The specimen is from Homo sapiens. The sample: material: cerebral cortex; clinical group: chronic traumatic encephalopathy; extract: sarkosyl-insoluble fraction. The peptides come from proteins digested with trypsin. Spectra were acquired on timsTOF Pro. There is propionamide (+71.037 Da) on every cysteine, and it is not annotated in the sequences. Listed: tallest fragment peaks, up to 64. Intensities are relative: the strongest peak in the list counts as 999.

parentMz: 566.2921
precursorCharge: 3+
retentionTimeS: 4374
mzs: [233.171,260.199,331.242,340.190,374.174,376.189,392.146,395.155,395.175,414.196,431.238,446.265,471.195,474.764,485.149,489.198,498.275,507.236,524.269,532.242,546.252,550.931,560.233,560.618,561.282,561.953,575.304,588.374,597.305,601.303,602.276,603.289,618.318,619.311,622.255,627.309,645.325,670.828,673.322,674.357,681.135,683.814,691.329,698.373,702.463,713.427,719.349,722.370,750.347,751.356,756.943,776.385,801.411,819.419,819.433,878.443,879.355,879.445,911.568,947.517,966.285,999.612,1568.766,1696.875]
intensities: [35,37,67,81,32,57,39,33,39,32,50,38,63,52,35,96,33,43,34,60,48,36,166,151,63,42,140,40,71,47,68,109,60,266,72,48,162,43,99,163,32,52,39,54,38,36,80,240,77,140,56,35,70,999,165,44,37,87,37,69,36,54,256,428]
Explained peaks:
- y2, 260.199
- b3-17, 340.190
- int(DLF), 376.189
- int(FED), 392.146
- y4, 446.265
- int(PFED), 489.198
- int(PFEDA), 560.233
- parent-17(3+), 560.618
- y5, 575.304
- y10(2+), 597.305
- b5-18, 601.303
- b5-17, 602.276
- b5, 619.311
- y11(2+), 670.828
- int(PFEDAL), 673.322
- b11(2+), 683.814
- b12(2+), 719.349
- y6, 722.370
- b6, 750.347
- y13-17(2+), 776.385
- y7-18, 801.411
- y7, 819.419
- b7, 878.443
- y8, 947.517
- y13, 1568.766
Candidate: KDLFDMKPFEDALK - secure
Elemental formula: C78H121N17O23S
Theoretical neutral mass: 1695.8542 Da
Precursor mass error: +0.2 ppm
Source protein: SHC-transforming protein 3 (SHC3, Q92529)
Precursor neutral mass: 1695.854 Da